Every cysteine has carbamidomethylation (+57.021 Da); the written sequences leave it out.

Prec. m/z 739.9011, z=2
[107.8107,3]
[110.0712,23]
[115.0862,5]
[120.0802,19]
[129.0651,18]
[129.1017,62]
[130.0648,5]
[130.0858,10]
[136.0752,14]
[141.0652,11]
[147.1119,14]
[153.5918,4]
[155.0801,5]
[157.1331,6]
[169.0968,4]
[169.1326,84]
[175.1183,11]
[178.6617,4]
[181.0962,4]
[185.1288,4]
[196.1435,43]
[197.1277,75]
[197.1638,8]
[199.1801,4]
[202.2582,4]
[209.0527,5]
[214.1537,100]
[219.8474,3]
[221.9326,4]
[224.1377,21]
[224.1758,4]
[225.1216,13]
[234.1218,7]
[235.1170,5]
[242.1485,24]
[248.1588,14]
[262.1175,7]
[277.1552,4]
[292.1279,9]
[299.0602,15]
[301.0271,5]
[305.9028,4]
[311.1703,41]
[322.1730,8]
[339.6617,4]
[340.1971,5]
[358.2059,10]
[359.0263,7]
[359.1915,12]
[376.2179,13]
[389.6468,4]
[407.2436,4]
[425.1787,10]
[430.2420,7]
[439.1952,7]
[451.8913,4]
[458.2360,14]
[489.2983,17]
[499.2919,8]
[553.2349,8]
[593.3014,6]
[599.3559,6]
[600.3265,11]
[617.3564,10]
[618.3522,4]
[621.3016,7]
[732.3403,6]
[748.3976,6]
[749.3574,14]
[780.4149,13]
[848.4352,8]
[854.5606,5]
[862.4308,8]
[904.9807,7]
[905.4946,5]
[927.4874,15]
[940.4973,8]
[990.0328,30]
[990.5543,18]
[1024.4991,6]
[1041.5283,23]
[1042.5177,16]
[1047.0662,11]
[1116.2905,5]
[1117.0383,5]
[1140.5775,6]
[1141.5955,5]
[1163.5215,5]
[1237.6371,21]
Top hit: QLPVNFYQIQTK, confident
Elemental formula: C69H107N17O19; Monoisotopic mass: 1477.7929 Da; Share of listed intensity explained: 48%; Bonds covered: 9 of 11; Species: Nitrospira moscoviensis; Residues whose order the peaks leave open: Q1-L2, P3-V4
Fragment annotation: [(120.0802, "Imm-F"), (129.1017, "y1-H2O"), (130.0858, "y1-NH3"), (136.0752, "Imm-Y"), (147.1119, "y1"), (214.1537, "a2"), (224.1377, "b2-H2O"), (225.1216, "b2-NH3"), (242.1485, "b2"), (248.1588, "y2"), (311.1703, "PVN internal"), (322.1730, "b3-NH3"), (358.2059, "y3-H2O"), (359.1915, "y3-NH3"), (376.2179, "y3"), (425.1787, "NFY internal"), (439.1952, "FYQ internal"), (458.2360, "PVNF internal"), (489.2983, "y4"), (553.2349, "NFYQ internal"), (600.3265, "y5-NH3"), (617.3564, "y5"), (621.3016, "PVNFY internal"), (749.3574, "PVNFYQ internal"), (780.4149, "y6"), (862.4308, "b7"), (927.4874, "y7"), (1024.4991, "y8-NH3"), (1041.5283, "y8"), (1237.6371, "y10")]

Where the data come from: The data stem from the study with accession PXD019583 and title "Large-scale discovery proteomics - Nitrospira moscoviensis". Organism of origin: Nitrospira moscoviensis. Sample details: run type: fraction series; strain: M-1; genome: NZ_CP011801.1; material: cells; medium: NOB mineral salts medium with nitrite; setting: membrane bioreactor, steady state; extract: soluble protein fraction, high pH reversed-phase fractionated; fraction: high pH fraction 6. Cleaved with trypsin. MS instrument: Q Exactive.